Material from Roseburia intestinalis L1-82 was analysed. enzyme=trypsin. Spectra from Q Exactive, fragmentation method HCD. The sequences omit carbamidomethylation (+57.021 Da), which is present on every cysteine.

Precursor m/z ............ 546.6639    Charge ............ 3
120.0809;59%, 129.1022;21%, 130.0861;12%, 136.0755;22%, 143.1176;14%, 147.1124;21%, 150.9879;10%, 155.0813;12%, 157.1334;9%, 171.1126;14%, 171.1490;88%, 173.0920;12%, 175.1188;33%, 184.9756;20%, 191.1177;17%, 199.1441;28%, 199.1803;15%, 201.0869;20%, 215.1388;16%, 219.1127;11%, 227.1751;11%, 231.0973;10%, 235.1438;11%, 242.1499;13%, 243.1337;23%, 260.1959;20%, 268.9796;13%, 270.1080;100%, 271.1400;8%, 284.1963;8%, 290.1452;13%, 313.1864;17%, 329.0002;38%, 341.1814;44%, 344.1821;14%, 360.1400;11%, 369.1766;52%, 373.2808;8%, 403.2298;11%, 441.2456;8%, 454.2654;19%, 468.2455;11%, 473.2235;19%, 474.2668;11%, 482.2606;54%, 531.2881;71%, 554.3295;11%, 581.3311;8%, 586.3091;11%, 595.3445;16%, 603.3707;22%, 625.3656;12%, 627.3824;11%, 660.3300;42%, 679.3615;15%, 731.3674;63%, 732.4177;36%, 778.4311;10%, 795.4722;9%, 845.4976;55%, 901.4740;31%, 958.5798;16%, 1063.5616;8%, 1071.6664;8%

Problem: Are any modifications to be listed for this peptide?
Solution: No modifications to list.

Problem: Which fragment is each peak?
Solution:
- y_1, 147.1124
- y_2, 260.1959
- y_3, 373.2808
- y_5, 603.3707
- y_6, 732.4177
- y_7, 845.4976
- y_8, 958.5798
- y_9, 1071.6664
- b_2, 199.1441
- b_5, 468.2455
- y_1-H2O, 129.1022
- y_1-NH3, 130.0861
- a_2, 171.1490
- internal PGD, 270.1080
- internal LET, 344.1821
- internal ETE, 360.1400
- internal VPGD, 369.1766
- internal LETE, 473.2235
- internal PGDVL, 482.2606
- internal PGDVLI, 595.3445

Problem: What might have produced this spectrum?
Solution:
- VVPGDVLILETEIIK: 99%
Looks chimeric with: IGIAAQALGIAEGALDR (3+), giving b_2 171.1126, y_1 175.1188, b_3 284.1963, y_2 290.1452, y_3 403.2298, y_4 474.2668, y_5 531.2881, b_6 554.3295, b_7 625.3656, y_6 660.3300, y_7 731.3674, b_9 795.4722, y_9 901.4740